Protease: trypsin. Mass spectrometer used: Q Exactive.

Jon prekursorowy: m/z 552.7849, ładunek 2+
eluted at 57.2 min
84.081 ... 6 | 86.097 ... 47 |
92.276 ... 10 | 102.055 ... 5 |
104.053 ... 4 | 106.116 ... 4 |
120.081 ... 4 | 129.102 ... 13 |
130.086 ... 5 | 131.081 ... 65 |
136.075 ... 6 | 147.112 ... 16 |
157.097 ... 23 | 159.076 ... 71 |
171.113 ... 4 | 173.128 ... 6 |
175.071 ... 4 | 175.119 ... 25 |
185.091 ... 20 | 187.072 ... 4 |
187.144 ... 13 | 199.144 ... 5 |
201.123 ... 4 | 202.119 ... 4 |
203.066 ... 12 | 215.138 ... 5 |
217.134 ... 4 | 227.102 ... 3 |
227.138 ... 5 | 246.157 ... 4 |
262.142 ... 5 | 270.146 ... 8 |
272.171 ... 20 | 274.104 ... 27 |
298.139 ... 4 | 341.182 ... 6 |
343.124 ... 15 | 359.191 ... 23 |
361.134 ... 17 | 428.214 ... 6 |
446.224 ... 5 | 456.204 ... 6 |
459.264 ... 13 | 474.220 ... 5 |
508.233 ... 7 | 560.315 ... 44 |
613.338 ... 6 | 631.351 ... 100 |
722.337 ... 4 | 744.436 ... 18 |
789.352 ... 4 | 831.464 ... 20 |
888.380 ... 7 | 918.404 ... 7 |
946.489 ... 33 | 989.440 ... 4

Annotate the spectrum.
175.119 = y1 +R, 246.157 = y2 +A, 459.264 = y4 +NV, 560.315 = y5 +T, 631.351 = y6 +A, 744.436 = y7 +L, 831.464 = y8 +S, 946.489 = y9 +D, 159.076 = b2 +SA, 274.104 = b3 +D, 361.134 = b4 +S, 474.220 = b5 +L, 613.338 = y6-H2O, 343.124 = b4-H2O, 456.204 = b5-H2O, 131.081 = a2, 446.224 = a5, 171.113 = internal-VA, 173.128 = internal-SL-CO, 175.071 = internal-DS-CO, 187.072 = internal-AD, 201.123 = internal-SL, 203.066 = internal-DS, 86.097 = immonium L/I

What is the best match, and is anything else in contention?
SADSLATNVAR
P(correct): 99%